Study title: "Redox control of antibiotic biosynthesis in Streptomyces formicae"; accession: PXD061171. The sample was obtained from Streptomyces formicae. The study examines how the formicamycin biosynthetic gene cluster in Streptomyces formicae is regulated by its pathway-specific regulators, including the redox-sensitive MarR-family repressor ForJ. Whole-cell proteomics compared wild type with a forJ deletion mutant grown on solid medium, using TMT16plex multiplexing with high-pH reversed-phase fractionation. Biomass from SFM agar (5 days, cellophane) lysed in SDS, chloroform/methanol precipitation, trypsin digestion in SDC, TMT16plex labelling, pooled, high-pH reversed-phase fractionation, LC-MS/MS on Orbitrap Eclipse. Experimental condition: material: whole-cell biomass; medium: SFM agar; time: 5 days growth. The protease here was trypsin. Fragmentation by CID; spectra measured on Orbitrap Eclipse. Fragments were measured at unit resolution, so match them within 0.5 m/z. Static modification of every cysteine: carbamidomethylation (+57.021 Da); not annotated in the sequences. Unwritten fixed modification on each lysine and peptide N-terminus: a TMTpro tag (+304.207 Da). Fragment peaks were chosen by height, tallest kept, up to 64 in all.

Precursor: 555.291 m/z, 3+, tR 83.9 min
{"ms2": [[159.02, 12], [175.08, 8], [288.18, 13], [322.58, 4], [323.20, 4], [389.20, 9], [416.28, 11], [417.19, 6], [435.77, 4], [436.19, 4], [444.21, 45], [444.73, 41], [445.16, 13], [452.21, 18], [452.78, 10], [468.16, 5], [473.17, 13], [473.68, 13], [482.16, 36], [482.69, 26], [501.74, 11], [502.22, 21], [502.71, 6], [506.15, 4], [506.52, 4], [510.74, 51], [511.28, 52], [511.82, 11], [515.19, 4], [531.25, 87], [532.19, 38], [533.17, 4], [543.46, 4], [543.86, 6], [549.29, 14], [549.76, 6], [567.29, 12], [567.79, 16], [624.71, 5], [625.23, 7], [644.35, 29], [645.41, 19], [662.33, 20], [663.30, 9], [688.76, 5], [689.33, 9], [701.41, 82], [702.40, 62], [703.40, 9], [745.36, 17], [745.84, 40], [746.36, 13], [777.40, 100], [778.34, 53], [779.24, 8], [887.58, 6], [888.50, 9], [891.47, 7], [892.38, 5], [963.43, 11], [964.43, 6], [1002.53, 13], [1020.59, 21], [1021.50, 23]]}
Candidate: EDLDWGLDQLR
Probability correct: 99%
Calculated mass: 1662.8538 Da
Matched intensity: 61%
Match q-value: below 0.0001
Residues the ladder does not order: E1-D2
Annotation: 175.08 -> y1, 288.18 -> y2, 416.28 -> y3, 531.25 -> y4, 644.35 -> y5, 701.41 -> y6, 887.58 -> y7, 444.21 -> y7^2, 1002.53 -> y8, 549.29 -> b2, 662.33 -> b3, 777.40 -> b4, 389.20 -> b4^2, 963.43 -> b5, 482.16 -> b5^2, 1020.59 -> b6, 510.74 -> b6^2, 567.79 -> b7^2, 689.33 -> b9^2, 745.84 -> b10^2, 501.74 -> y8^2 or b6-H2O^2, 159.02 -> immonium W, 532.19 -> y4 13C, 663.30 -> b3 13C, 778.34 -> b4 13C, 964.43 -> b5 13C